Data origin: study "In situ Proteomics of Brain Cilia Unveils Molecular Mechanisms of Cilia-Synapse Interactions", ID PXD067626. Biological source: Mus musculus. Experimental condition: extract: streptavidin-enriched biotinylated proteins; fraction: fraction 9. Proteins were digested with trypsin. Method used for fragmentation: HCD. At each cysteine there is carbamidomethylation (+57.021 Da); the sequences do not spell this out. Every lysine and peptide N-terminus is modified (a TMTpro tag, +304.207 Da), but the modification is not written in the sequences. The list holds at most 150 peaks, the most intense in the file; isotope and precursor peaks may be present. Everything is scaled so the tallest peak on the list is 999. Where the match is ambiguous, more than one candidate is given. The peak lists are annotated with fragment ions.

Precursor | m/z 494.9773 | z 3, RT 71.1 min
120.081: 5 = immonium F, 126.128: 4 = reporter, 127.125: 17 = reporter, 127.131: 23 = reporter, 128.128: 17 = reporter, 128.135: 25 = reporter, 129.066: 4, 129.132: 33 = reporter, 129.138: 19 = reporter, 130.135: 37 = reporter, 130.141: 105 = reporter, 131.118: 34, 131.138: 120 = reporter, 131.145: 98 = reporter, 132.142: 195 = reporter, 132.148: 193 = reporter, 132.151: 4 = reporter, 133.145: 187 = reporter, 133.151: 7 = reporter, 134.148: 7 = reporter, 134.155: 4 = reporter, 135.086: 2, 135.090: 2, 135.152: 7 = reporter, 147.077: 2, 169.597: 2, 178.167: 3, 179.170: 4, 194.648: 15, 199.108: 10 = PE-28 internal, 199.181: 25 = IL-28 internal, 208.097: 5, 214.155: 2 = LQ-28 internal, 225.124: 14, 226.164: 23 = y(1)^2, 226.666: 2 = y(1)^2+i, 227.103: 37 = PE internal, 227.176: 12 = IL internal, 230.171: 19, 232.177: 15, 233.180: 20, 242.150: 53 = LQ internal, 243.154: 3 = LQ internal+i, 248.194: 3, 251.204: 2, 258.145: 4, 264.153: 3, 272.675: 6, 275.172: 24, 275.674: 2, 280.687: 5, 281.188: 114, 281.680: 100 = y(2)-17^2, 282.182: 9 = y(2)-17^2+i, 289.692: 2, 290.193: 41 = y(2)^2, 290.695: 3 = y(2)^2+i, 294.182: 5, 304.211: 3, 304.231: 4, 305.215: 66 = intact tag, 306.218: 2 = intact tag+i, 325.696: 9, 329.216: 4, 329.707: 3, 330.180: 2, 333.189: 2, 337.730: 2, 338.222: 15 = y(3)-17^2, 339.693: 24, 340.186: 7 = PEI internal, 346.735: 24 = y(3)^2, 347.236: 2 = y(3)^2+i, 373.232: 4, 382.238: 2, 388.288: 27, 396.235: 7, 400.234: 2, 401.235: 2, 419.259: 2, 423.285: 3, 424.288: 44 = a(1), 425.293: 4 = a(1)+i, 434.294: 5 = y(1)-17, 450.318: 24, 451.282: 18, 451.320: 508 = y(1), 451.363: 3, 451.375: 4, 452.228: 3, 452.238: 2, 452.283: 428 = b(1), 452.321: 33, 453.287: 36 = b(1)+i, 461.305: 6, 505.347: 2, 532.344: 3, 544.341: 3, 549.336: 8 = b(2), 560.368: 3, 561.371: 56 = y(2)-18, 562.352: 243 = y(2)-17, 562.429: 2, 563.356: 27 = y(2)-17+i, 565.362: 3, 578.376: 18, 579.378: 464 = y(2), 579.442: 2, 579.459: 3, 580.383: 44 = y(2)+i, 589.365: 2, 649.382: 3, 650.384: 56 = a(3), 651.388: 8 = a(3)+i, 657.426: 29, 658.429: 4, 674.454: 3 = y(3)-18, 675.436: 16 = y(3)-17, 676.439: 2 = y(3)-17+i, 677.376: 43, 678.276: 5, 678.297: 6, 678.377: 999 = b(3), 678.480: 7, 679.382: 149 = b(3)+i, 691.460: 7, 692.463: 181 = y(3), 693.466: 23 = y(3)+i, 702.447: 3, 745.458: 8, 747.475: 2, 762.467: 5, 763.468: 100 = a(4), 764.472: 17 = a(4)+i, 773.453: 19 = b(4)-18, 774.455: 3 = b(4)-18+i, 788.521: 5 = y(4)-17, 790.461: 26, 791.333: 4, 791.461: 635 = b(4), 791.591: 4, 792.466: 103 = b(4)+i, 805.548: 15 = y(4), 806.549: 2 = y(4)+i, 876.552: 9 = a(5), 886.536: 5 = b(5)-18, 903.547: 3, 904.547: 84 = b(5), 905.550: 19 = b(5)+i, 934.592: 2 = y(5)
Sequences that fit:
- FPEILQK [0.99]
Modifications: only the fixed ones
Elemental formula: C58[13C]14H117N11[15N]4O17
Backbone bonds with an ion: 6 of 6
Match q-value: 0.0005
Source protein: Arginine--tRNA ligase, cytoplasmic (Rars1, Q9D0I9)
Position in protein: 581-587
Organism: Mus musculus